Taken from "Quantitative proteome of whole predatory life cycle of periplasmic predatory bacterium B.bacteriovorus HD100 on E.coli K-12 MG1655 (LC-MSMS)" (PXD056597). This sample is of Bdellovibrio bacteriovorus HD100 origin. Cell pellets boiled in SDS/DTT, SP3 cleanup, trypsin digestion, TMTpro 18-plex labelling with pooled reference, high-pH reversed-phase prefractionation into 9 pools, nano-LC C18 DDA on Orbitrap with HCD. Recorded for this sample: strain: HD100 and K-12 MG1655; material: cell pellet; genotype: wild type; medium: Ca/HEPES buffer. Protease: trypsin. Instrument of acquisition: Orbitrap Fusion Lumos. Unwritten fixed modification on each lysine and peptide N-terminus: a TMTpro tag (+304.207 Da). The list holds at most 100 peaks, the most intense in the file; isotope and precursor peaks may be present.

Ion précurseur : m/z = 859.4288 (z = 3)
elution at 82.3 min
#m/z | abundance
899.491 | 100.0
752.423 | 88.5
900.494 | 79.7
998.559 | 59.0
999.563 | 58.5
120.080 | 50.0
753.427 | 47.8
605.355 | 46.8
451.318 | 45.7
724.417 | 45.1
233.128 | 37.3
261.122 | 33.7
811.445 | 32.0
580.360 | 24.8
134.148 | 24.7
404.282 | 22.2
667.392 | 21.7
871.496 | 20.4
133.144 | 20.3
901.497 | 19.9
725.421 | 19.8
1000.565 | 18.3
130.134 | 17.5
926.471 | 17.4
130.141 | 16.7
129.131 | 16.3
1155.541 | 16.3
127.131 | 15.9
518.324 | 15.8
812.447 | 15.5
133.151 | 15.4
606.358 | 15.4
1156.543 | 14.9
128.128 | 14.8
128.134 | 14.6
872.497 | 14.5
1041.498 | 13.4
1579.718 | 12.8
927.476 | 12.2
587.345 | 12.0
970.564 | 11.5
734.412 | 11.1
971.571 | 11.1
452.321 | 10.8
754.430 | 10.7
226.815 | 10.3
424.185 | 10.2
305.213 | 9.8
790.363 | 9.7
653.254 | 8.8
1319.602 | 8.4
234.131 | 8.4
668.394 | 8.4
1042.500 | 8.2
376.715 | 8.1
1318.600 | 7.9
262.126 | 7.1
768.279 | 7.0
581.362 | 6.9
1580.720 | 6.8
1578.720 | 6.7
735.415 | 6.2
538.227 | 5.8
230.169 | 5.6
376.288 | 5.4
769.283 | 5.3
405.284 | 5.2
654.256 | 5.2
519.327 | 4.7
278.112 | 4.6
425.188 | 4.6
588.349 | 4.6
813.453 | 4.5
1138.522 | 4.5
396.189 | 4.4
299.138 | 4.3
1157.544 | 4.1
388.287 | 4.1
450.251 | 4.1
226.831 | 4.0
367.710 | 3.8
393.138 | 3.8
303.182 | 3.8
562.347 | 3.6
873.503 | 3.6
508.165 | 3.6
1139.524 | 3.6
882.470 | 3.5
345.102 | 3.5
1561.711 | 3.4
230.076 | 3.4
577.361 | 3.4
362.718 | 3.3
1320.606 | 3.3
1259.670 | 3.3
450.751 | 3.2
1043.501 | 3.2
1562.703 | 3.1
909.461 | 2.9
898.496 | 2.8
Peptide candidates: {"VNSFFVPYYNDDSGSEK": 0.99}
Modified residues: only the fixed ones | Elemental formula: C105[13C]14H172N22[15N]4O37 | Theoretical neutral mass: 2575.2728 Da | Precursor error: -3.2 ppm | Intensity explained: 93% | Protein match: Uncharacterized protein (Bd2403, Q6MKI7) | Position in protein: 103-119 | Organism: Bdellovibrio bacteriovorus | Neutral mass: 2575.265 Da | Order not fixed by the main ion series: P7-Y8
Matched peaks: 120.080: imm(F) | 127.131: reporter | 128.128: reporter | 128.134: reporter | 129.131: reporter | 130.134: reporter | 130.141: reporter | 133.144: reporter | 133.151: reporter | 134.148: reporter | 230.076: int. ND | 233.128: int. PY-CO | 234.131: int. PY-CO M+1 | 261.122: int. PY | 262.126: int. PY M+1 | 278.112: int. YN | 305.213: cleaved tag | 345.102: int. NDD | 376.288: a1 | 393.138: int. YND | 404.282: b1 | 405.284: b1 M+1 | 424.185: int. PYY | 425.188: int. PYY M+1 | 451.318: y1 | 452.321: y1 M+1 | 508.165: int. YNDD | 518.324: b2 | 519.327: b2 M+1 | 538.227: int. PYYN | 562.347: y2-H2O | 577.361: a3 | 580.360: y2 | 581.362: y2 M+1 | 587.345: b3-H2O | 588.349: b3-H2O M+1 | 605.355: b3 | 606.358: b3 M+1 | 653.254: int. PYYND | 654.256: int. PYYND M+1 | 667.392: y3 | 668.394: y3 M+1 | 724.417: y4 | 725.421: y4 M+1 | 734.412: b4-H2O | 735.415: b4-H2O M+1 | 752.423: b4 | 753.427: b4 M+1 | 754.430: b4 M+2 | 768.279: int. PYYNDD | 769.283: int. PYYNDD M+1 | 811.445: y5 | 812.447: y5 M+1 | 813.453: y5 M+2 | 871.496: a5 | 872.497: a5 M+1 | 873.503: a5 M+2 | 882.470: b5-NH3 | 899.491: b5 | 900.494: b5 M+1 | 901.497: b5 M+2 | 926.471: y6 | 927.476: y6 M+1 | 970.564: a6 | 971.571: a6 M+1 | 998.559: b6 | 999.563: b6 M+1 | 1000.565: b6 M+2 | 1041.498: y7 | 1042.500: y7 M+1 | 1043.501: y7 M+2 | 1138.522: y8-NH3 | 1139.524: y8-NH3 M+1 | 1155.541: y8 | 1156.543: y8 M+1 | 1157.544: y8 M+2 | 1318.600: y9 | 1319.602: y9 M+1 | 1320.606: y9 M+2 | 1578.720: y11